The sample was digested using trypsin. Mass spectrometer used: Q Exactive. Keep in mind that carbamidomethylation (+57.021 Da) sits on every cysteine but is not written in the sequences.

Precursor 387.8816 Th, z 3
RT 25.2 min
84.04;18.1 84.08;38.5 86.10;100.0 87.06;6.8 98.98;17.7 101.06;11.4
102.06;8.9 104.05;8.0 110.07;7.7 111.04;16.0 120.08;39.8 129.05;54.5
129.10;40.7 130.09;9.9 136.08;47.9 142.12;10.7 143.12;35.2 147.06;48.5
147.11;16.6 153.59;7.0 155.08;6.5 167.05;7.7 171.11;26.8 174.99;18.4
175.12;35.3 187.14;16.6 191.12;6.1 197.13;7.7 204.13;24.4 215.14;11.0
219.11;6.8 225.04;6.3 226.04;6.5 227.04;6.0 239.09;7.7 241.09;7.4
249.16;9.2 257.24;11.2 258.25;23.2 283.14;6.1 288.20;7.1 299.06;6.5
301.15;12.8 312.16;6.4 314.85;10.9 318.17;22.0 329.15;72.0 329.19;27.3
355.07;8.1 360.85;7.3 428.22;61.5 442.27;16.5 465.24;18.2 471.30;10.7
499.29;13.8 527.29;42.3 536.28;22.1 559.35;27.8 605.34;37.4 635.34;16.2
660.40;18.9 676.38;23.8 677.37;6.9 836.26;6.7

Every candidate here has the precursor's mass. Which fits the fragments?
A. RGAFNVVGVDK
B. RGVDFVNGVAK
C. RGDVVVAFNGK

Candidate C: RGDVVVAFNGK. For the b and y ions, the match counts are 1 for A, 2 for B and 9 for C.

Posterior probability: 99%
Assignments: 147.11 = y(1) +K, 204.13 = y(2) +G, 318.17 = y(3) +N, 465.24 = y(4) +F, 536.28 = y(5) +A, 635.34 = y(6) +V, 329.15 = b(3) +RGD, 428.22 = b(4) +V, 527.29 = b(5) +V, 129.10 = y(1)-H2O, 130.09 = y(1)-NH3, 301.15 = y(3)-NH3, 499.29 = a(5), 84.08 = imm. K-NH3, 87.06 = imm. N, 120.08 = imm. F